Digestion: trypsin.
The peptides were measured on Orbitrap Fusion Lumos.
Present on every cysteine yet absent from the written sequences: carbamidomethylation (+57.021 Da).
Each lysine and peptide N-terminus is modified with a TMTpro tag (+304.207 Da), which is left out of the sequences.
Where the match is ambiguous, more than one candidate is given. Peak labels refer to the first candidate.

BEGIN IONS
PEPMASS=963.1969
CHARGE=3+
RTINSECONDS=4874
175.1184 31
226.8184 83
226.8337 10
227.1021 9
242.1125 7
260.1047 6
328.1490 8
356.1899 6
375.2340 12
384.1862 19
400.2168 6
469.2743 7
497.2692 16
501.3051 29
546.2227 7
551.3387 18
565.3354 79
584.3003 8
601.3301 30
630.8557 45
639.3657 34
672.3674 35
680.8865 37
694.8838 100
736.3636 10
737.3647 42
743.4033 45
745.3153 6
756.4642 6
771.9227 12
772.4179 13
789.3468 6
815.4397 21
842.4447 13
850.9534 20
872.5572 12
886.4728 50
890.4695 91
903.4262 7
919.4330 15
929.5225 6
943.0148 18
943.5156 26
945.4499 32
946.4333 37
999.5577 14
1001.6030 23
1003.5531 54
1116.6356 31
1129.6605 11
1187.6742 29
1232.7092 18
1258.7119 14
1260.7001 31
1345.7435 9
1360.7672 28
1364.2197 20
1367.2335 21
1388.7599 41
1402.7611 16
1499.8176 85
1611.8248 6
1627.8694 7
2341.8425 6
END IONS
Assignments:
m/z 175.1184: y1
m/z 227.1021: internal-PE
m/z 242.1125: internal-PGS
m/z 260.1047: internal-QM
m/z 375.2340: y3
m/z 384.1862: internal-PGSAA
m/z 497.2692: internal-PGSAAL
m/z 501.3051: b6 2+
m/z 565.3354: b7 2+
m/z 584.3003: y5-NH3
m/z 601.3301: y5
m/z 630.8557: b8 2+
m/z 672.3674: y6
m/z 694.8838: b9 2+
m/z 743.4033: y7
m/z 756.4642: b4-NH3
m/z 771.9227: b11 2+
m/z 772.4179: b11 2+ 13C
m/z 815.4397: b12 2+
m/z 842.4447: b13-NH3 2+
m/z 850.9534: b13 2+
m/z 872.5572: b5
m/z 886.4728: b14 2+
m/z 890.4695: y8
m/z 943.0148: b15 2+
m/z 943.5156: b15 2+ 13C
m/z 999.5577: b16 2+
m/z 1001.6030: b6
m/z 1003.5531: y9
m/z 1116.6356: y10
m/z 1129.6605: b7
m/z 1187.6742: y11
m/z 1232.7092: a8
m/z 1258.7119: y12
m/z 1260.7001: b8
m/z 1345.7435: y13
m/z 1360.7672: a9
m/z 1388.7599: b9
m/z 1402.7611: y14
m/z 1499.8176: y15
m/z 1627.8694: y16
Call: RQALVEQMQPGSAALIFAAPEVTR
Confidence in the match: 99%
Mods: only the fixed ones
Elemental formula: C121[13C]7H212N34[15N]2O37S
Precursor mass error: -0.7 ppm
Intensity explained: 73%
Bonds covered: 17 of 23
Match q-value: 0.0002
Precursor neutral mass: 2886.569 Da
Order not shown by the fragments: R1-V5, P20-E21, V22-T23